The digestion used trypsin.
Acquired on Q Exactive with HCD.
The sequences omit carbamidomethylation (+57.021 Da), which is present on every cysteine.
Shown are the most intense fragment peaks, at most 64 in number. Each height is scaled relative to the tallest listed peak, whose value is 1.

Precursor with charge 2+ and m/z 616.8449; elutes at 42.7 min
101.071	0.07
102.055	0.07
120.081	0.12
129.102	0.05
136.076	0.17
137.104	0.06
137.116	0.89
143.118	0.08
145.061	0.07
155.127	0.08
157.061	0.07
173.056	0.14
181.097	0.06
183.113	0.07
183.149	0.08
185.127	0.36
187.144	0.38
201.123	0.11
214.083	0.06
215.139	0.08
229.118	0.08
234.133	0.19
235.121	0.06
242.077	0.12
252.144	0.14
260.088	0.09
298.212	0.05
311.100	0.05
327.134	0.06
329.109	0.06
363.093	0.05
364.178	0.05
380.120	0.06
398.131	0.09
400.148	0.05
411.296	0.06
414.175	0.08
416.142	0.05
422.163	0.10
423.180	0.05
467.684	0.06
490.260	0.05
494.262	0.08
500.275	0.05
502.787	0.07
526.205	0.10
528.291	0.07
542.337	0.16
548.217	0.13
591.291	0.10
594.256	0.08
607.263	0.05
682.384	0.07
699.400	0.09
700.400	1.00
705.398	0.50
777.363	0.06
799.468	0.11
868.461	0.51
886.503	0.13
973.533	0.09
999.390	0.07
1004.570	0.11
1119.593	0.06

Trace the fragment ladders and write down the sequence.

The neutral mass calculated from the precursor m/z 616.8449 and charge 2+ is 1231.675 Da.

We read the y series from the C-terminus, starting from water plus a proton (19.018):
y1 185.127: +166.109 = R(+10.01)
y2 298.212: +113.085 = L/I
y3 411.296: +113.084 = L/I
y4 542.337: +131.041 = M
y5 705.398: +163.061 = Y
y6 868.461: +163.063 = Y
y7 1004.570: +136.109 = K(+8.01)
y8 1119.593: +115.023 = D
Spacing between the final y ion and MH+: 113.09 = L/I

b series read N-terminus first; origin at a proton (1.007):
b2 229.118: +228.111 = a gap that fits D + L/I, or E + V, or M + P (order open)
b4 528.291: +299.173 = a gap that fits L/I + W (order open)

LDK(+8.01)YYMLIR(+10.01) is the matched peptide, and its calculated mass is 1231.675 Da. Telling L from I takes more than these masses.

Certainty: 99%
Matched peaks:
136.08  immonium Y
185.13  y1+
201.12  a2+
229.12  b2+
298.21  y2+
411.30  y3+
502.79  y7++
528.29  b4+
542.34  y4+
705.40  y5+
868.46  y6+
1004.57  y7+
1119.59  y8+